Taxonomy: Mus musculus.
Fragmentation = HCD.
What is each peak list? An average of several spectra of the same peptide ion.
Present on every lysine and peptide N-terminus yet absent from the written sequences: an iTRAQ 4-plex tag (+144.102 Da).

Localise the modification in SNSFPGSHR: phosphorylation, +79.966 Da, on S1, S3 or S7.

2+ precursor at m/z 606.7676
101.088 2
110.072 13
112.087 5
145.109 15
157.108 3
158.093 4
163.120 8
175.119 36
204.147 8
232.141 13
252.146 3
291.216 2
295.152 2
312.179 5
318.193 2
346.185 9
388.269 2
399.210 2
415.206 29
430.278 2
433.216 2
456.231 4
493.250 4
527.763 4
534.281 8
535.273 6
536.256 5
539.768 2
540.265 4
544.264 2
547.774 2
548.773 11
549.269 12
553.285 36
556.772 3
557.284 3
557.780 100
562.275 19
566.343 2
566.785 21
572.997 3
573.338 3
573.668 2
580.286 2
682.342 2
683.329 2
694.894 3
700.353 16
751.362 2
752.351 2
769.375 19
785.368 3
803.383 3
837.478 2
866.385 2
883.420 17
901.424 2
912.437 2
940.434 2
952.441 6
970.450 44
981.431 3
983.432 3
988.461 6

Agreement with b1 at 232.141 and b2 at 346.185 is found for S3 but not for S1. Localization to S3 is in line with y4 at 456.231, y5 at 553.285 and y6 at 700.353; localization to S7 is not. The modified site is S3, giving SNS[Phospho]FPGSHR.

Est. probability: 99%
Peaks accounted for:
175.12 → y1
312.18 → y2
399.21 → y3
456.23 → y4
553.29 → y5
700.35 → y6
232.14 → b1
346.19 → b2
157.11 → y1-H2O
158.09 → y1-NH3
295.15 → y2-NH3
535.27 → y5-H2O
536.26 → y5-NH3
682.34 → y6-H2O
683.33 → y6-NH3
769.38 → y7-H3PO4
883.42 → y8-H3PO4
415.21 → b3-H3PO4
562.28 → b4-H3PO4
803.38 → b7-H3PO4
940.43 → b8-H3PO4
204.15 → a1
318.19 → a2
557.78 → precursor-H3PO4^2
110.07 → immonium H
112.09 → immonium R-NH3
145.11 → whole tag